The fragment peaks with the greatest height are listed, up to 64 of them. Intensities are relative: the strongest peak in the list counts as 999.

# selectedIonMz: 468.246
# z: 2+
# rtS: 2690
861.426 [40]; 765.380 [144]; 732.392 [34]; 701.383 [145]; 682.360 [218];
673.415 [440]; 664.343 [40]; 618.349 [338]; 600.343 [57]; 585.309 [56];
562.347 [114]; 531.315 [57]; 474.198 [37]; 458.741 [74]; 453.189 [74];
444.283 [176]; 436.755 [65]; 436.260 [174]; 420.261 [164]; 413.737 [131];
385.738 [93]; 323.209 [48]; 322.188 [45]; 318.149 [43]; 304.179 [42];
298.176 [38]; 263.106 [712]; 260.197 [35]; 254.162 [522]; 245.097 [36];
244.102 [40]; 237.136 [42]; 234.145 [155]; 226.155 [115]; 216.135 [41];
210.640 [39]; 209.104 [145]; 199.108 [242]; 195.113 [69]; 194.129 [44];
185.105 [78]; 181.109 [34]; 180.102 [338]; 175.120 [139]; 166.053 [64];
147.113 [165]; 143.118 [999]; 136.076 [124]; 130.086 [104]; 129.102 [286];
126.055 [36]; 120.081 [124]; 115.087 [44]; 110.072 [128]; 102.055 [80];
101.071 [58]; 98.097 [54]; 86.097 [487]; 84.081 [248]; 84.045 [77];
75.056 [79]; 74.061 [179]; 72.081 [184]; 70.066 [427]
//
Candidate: [Carbamidomethyl]-IM[Oxidation]SSPLSK
Conf.: 90%
Chemical formula: C39H70N10O14S; Theoretical neutral mass: 934.4794 Da; Share of listed intensity explained: 40%; Bonds covered: 6 of 7; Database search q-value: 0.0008
Annotation: 70.066 [Imm-P] | 84.081 [Imm-K-NH3] | 86.097 [Imm-L/I] | 129.102 [y1-H2O] | 130.086 [y1-NH3] | 143.118 [a1] | 147.113 [y1] | 216.135 [y2-H2O] | 234.145 [y2] | 298.176 [internal-SPL] | 318.149 [b2] | 444.283 [y4] | 474.198 [b4-H2O] | 531.315 [y5] | 618.349 [y6] | 701.383 [y7-CH4SO] | 765.380 [y7]

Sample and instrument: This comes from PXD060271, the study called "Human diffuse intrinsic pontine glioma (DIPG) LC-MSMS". Sample: Homo sapiens. For digestion, trypsin was used. The fragmentation method was HCD, and the measurements were made on Q Exactive HF.